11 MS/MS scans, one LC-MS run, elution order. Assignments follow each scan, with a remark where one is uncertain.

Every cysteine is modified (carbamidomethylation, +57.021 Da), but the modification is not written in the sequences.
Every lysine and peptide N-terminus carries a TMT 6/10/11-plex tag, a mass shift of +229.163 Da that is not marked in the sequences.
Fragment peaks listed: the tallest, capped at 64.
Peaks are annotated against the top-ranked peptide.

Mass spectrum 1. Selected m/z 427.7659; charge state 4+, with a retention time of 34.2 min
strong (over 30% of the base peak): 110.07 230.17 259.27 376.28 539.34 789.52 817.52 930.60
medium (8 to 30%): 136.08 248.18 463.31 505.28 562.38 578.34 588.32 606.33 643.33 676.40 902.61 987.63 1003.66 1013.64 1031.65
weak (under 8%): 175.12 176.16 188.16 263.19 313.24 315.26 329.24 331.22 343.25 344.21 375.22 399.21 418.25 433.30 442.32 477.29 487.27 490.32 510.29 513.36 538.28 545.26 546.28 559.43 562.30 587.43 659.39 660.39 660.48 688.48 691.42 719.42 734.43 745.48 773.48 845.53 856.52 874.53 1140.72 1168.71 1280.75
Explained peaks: 817.52 [b3] | 110.07 [immonium H] | 539.34 [y2] | 376.28 [y1] | 230.17 [cleaved tag] | 930.60 [b4] | 789.52 [a3] | 902.61 [a4] | 1013.64 [b5-H2O] | 1031.65 [b5] | 1003.66 [a5] | 136.08 [immonium Y] | 676.40 [y3] | 688.48 [b2] | 1140.72 [a6] | 587.43 [b1] | 660.48 [a2] | 510.29 [y6++] | 559.43 [a1] | 1168.71 [b6]
ID: KTELTHYK as its M+1 isotope
Match confidence: 0.99
Alternative assignments: none in contention
PTMs: only the fixed ones; Elemental formula: C70[13C]12H134N15[15N]3O20; Intensity explained: 58%; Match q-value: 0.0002; Taxon: Bacillus subtilis; Neutral mass: 1707.034 Da (M+1 peak); Order not fixed by the main ion series: none

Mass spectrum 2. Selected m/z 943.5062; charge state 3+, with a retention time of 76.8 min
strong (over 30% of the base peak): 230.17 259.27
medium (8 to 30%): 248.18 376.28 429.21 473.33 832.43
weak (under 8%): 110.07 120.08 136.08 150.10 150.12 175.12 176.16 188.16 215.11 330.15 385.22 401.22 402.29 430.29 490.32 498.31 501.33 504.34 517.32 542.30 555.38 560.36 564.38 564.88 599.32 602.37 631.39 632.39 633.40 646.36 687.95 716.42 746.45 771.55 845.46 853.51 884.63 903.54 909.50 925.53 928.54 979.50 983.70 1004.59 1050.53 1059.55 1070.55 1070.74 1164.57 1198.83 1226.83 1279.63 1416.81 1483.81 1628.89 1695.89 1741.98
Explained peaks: 230.17 [cleaved tag] | 832.43 [b6] | 376.28 [y1] | 120.08 [immonium F] | 1004.59 [y8] | 646.36 [b4] | 633.40 [y4 isotope] | 632.39 [y4] | 490.32 [y2] | 979.50 [b7] | 1050.53 [b8] | 517.32 [b3] | 903.54 [y7] | 1164.57 [b9]
ID: STVEADFANNLGGM[+15.9949]GITGTLAANK as its M+2 isotope
Match confidence: 0.70
Alternative assignments: STVEADFANN[+0.9840]LGGM[+15.9949]GITGTLAANK as its M+1 isotope [0.15]
Taxon: Bacillus subtilis; Neutral mass: 2827.497 Da (M+2 peak)

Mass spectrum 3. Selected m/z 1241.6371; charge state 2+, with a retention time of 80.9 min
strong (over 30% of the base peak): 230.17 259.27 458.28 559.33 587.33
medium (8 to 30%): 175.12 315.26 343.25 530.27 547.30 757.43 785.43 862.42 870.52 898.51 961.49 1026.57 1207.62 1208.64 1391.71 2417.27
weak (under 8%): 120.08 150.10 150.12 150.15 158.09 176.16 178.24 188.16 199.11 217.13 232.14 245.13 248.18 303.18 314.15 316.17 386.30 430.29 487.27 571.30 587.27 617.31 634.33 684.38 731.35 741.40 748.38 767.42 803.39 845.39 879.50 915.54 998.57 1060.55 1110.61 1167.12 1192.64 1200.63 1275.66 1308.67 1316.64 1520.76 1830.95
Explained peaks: 458.28 [b2] | 230.17 [cleaved tag] | 587.33 [b3] | 559.33 [a3] | 898.51 [b6] | 315.26 [a1] | 785.43 [b5] | 343.25 [b1] | 1208.64 [y11 isotope] | 547.30 [y5] | 1026.57 [b7] | 862.42 [y8] | 1207.62 [y11] | 870.52 [a6] | 757.43 [a5] | 961.49 [y9] | 1391.71 [y13-CH4SO] | 175.12 [y1] | 530.27 [y5-NH3] | 634.33 [y6] | 684.38 [b4] | 767.42 [b5-H2O] | 845.39 [y8-NH3] | 245.13 [int(PF)] | 748.38 [y7] | 1060.55 [y10] | 1308.67 [y12] | 316.17 [int(PFA)] | 120.08 [immonium F] | 430.29 [a2] | 998.57 [a7] | 303.18 [y3] | 731.35 [y7-NH3] | 217.13 [int(PF-CO)] | 1830.95 [y17-CH4SO] | 232.14 [y2] | 199.11 [int(PT)] | 617.31 [y6-NH3] | 158.09 [y1-NH3]
ID: IDEPTLQM[+15.9949]TFVVNNSPFAGR as its M+1 isotope
Match confidence: 0.99
Alternative assignments: none in contention
PTMs: oxidation on M8; Elemental formula: C107[13C]4H174N27[15N]O34S; Intensity explained: 75%; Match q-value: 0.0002; Taxon: Bacillus subtilis; Neutral mass: 2481.260 Da (M+1 peak); Order not fixed by the main ion series: P16-F17

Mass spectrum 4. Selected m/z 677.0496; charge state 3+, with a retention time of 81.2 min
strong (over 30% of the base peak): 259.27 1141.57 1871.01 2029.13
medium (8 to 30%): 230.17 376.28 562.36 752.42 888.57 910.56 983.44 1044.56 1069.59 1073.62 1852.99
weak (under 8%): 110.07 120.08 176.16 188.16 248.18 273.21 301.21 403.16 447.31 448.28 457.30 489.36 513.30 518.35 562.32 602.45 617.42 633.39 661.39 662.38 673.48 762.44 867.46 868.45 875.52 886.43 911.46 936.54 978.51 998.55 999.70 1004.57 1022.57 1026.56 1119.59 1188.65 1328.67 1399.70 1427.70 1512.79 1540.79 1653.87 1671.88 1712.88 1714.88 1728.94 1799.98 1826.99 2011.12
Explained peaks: no assignments
ID: unassigned
Neutral mass: 2028.127 Da

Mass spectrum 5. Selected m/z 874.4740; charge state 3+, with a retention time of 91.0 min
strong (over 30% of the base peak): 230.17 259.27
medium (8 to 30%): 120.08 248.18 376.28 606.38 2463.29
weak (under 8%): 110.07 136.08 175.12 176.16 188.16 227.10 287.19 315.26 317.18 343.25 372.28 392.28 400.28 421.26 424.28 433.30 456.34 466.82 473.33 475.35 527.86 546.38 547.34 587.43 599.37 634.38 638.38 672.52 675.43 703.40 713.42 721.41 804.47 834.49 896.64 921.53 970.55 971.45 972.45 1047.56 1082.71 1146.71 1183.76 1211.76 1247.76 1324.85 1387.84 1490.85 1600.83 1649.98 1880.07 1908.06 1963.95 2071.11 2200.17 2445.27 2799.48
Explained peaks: 230.17 [cleaved tag] | 606.38 [a4] | 120.08 [immonium F] | 175.12 [y1] | 721.41 [b5] | 136.08 [immonium Y] | 972.45 [y7 isotope] | 400.28 [b2] | 287.19 [b1] | 372.28 [a2] | 921.53 [b7] | 634.38 [b4] | 547.34 [b3] | 703.40 [b5-H2O] | 421.26 [y3] | 971.45 [y7] | 834.49 [b6]
ID: GLFSSISVGVKDEEYEFVR as its M+2 isotope
Match confidence: 0.98
Alternative assignments: none in contention
PTMs: only the fixed ones; Elemental formula: C114[13C]8H189N25[15N]2O36; Intensity explained: 28%; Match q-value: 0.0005; Taxon: Bacillus subtilis; Neutral mass: 2620.400 Da (M+2 peak); Order not fixed by the main ion series: V8-D12, E13-E16, F17-V18

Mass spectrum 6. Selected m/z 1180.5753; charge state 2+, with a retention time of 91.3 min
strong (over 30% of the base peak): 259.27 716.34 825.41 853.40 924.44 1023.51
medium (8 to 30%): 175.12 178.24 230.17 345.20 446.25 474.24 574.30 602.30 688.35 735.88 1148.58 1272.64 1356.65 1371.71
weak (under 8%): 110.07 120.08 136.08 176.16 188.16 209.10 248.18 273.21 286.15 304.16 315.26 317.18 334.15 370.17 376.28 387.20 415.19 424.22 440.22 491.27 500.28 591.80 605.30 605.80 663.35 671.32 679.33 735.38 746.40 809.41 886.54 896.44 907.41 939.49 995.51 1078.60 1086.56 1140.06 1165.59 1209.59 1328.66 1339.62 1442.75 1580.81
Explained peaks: 924.44 [b6] | 853.40 [b5] | 1023.51 [b7] | 716.34 [b4] | 825.41 [a5] | 230.17 [cleaved tag] | 602.30 [b3] | 345.20 [b1] | 474.24 [b2] | 1356.65 [b9] | 175.12 [y1] | 446.25 [a2] | 1272.64 [y9-CH4SO] | 688.35 [a4] | 1371.71 [y10-CH4SO] | 574.30 [a3] | 735.88 [b10++ isotope] | 605.80 [b8++ isotope] | 136.08 [immonium Y] | 896.44 [a6] | 1442.75 [y11-CH4SO] | 939.49 [y7-CH4SO] | 995.51 [a7] | 1086.56 [y8-CH4SO] | 110.07 [immonium H] | 663.35 [y5-CH4SO] | 907.41 [b6-NH3] | 605.30 [b8++] | 304.16 [y2] | 424.22 [int(FLY)] | 1328.66 [a9] | 286.15 [y2-H2O] | 120.08 [immonium F] | 387.20 [y3-CH4SO] | 500.28 [y4-CH4SO] | 334.15 [int(WF)] | 1209.59 [b8] | 1339.62 [b9-NH3] | 209.10 [int(HA)] | 735.38 [b10++] | 440.22 [int(LYY)]
ID: DEQNHAVWFLYYLM[+15.9949]ER as its M+1 isotope
Match confidence: 0.99
Alternative assignments: none in contention
PTMs: oxidation on M14; Elemental formula: C106[13C]4H156N25[15N]O30S; Intensity explained: 70%; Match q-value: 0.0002; Taxon: Bacillus subtilis; Neutral mass: 2359.136 Da (M+1 peak); Order not fixed by the main ion series: Y11-M14

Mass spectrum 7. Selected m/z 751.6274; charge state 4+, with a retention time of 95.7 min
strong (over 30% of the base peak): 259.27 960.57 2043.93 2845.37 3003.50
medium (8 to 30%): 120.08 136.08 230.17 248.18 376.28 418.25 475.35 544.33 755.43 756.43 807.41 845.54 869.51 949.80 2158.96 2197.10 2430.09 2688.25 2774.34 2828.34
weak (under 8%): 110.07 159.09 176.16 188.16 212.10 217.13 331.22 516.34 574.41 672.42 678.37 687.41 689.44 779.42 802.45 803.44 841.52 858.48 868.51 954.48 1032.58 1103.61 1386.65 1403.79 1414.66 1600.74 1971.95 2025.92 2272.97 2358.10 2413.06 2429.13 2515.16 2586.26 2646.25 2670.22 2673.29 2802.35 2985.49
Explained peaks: no assignments
ID: unassigned
Neutral mass: 3002.480 Da

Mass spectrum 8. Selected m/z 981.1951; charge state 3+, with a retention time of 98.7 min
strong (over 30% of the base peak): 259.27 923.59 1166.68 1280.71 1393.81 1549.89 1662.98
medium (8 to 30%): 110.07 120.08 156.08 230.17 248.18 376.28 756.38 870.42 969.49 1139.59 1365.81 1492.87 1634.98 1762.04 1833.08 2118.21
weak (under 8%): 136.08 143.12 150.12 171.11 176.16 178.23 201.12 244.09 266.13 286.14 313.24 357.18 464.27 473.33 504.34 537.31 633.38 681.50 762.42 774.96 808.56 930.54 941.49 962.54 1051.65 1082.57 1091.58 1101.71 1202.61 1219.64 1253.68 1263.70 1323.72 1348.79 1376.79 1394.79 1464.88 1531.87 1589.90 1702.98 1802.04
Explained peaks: 230.17 [cleaved tag] | 870.42 [b5] | 110.07 [immonium H] | 969.49 [b6] | 376.28 [y1] | 1139.59 [b8] | 120.08 [immonium F] | 756.38 [b4] | 1091.58 [y7] | 762.42 [y4] | 1082.57 [b7] | 962.54 [y6] | 633.38 [y3] | 136.08 [immonium Y] | 504.34 [y2] | 1202.61 [y8-NH3] | 464.27 [b2] | 1323.72 [b10] | 941.49 [a6] | 1219.64 [y8]
ID: SFYENVLGLAFLHQETVEEQK as its M+2 isotope
Match confidence: 0.99
Alternative assignments: none in contention
PTMs: only the fixed ones; Elemental formula: C129[13C]8H209N29[15N]2O40; Intensity explained: 21%; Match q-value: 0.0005; Taxon: Bacillus subtilis; Neutral mass: 2940.563 Da (M+2 peak); Order not fixed by the main ion series: S1-F2, Y3-E4, L9-A10, F11-H13, T16-V17

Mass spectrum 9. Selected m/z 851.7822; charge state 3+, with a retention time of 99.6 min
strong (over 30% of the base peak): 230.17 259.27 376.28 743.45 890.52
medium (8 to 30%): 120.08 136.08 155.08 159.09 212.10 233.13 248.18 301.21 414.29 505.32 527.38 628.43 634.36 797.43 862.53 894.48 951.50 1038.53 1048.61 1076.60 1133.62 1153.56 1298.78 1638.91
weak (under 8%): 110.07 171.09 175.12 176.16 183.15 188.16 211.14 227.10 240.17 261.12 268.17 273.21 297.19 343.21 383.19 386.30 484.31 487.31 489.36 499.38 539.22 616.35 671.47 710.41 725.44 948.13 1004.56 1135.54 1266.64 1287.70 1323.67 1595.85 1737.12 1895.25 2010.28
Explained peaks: 743.45 [b5] | 890.52 [b6] | 230.17 [cleaved tag] | 376.28 [y1] | 1038.53 [y7] | 951.50 [y6] | 1153.56 [y8] | 894.48 [y5] | 505.32 [y2] | 414.29 [b2] | 634.36 [y3] | 527.38 [b3] | 155.08 [int(GP)] | 159.09 [immonium W] | 1133.62 [b8] | 120.08 [immonium F] | 862.53 [a6] | 301.21 [b1] | 1076.60 [b7] | 212.10 [int(GPG)] | 797.43 [y4] | 136.08 [immonium Y] | 1048.61 [a7] | 628.43 [b4] | 233.13 [int(PY-CO)] | 261.12 [int(PY)] | 273.21 [a1] | 383.19 [int(PGLN[+0.9840])] | 725.44 [b5-H2O] | 268.17 [int(PGL)] | 616.35 [y3-H2O] | 386.30 [a2] | 487.31 [y2-H2O] | 1323.67 [y10] | 1135.54 [y8-H2O] | 1287.70 [b10] | 499.38 [a3] | 1266.64 [y9]
ID: ALLTDFWGPGLN[+0.9840]SGPYEEK
Match confidence: 0.99
Alternative assignments: none in contention
PTMs: deamidation on N12; Elemental formula: C113[13C]8H179N23[15N]2O35; Intensity explained: 76%; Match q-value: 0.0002; Taxon: Bacillus subtilis; Neutral mass: 2552.325 Da; Order not fixed by the main ion series: none

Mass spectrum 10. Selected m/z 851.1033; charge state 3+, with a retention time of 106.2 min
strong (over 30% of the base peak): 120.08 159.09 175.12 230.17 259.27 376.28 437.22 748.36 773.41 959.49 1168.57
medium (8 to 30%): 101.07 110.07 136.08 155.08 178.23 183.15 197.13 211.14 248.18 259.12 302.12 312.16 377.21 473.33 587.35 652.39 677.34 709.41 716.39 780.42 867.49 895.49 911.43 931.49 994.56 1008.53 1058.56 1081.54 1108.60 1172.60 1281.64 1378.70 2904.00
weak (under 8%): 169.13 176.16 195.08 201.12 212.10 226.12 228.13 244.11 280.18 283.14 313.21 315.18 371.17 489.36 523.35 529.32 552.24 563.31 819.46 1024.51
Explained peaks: 748.36 [y6] | 773.41 [b5] | 1168.57 [y10] | 437.22 [y3] | 959.49 [b6] | 159.09 [immonium W] | 230.17 [cleaved tag] | 120.08 [immonium F] | 175.12 [y1] | 136.08 [immonium Y] | 911.43 [y7] | 931.49 [a6] | 1108.60 [b8-CH4SO] | 1172.60 [b8] | 1081.54 [y9] | 183.15 [int(PI-CO)] | 895.49 [b6-CH4SO] | 709.41 [b5-CH4SO] | 377.21 [b1] | 716.39 [b4] | 652.39 [b4-CH4SO] | 1378.70 [y12] | 994.56 [b7-CH4SO] | 1058.56 [b7] | 211.14 [int(PI)] | 312.16 [int(PVD)] | 587.35 [b3] | 197.13 [int(PV)] | 1281.64 [y11] | 169.13 [int(PV-CO)] | 212.10 [int(NP)] | 1024.51 [y8] | 244.11 [int(GW)] | 201.12 [int(LS)] | 523.35 [b3-CH4SO] | 552.24 [y4]
ID: M[+15.9949]PIEGWVNPLSGLYPVDFDR as its M+1 isotope
Match confidence: 0.99
Alternative assignments: none in contention
PTMs: oxidation on M1; Elemental formula: C115[13C]4H177N26[15N]O33S; Intensity explained: 67%; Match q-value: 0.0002; Taxon: Bacillus subtilis; Neutral mass: 2550.288 Da (M+1 peak); Order not fixed by the main ion series: P2-I3, P15-V16, F18-D19

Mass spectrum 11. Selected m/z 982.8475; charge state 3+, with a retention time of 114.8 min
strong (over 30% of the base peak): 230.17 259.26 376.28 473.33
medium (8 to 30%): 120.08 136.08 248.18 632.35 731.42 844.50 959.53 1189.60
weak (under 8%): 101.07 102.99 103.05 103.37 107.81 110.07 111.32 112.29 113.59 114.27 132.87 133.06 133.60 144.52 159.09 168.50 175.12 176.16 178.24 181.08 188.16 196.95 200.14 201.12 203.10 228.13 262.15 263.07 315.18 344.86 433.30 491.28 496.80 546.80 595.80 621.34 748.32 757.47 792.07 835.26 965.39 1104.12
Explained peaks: 473.33 [y2] | 230.17 [cleaved tag] | 376.28 [y1] | 632.35 [b4] | 844.50 [b6] | 959.53 [b7] | 731.42 [b5] | 1189.60 [b9-H2O] | 120.08 [immonium F]
ID: SISDVLDM[+15.9949]TVEDALSFFENIPK as its M+2 isotope
Match confidence: 0.85
Alternative assignments: none in contention
PTMs: oxidation on M8; Elemental formula: C126[13C]8H212N26[15N]2O43S; Intensity explained: 45%; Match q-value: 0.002; Taxon: Bacillus subtilis; Neutral mass: 2945.521 Da (M+2 peak); Order not fixed by the main ion series: S1-D4, M8-I20

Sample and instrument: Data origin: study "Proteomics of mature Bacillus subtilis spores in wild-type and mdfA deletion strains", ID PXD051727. Species: Bacillus subtilis PY79. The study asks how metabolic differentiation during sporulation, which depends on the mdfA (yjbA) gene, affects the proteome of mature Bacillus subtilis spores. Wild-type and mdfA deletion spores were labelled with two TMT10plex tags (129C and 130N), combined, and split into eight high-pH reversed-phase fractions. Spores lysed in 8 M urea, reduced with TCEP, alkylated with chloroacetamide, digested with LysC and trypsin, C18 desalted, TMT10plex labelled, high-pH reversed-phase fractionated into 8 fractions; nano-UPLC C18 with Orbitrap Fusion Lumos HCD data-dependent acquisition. Conditions of this sample: strain: PY79; material: mature spores; extract: high pH reversed-phase peptide fraction; fraction: 5. Protein cleavage by trypsin.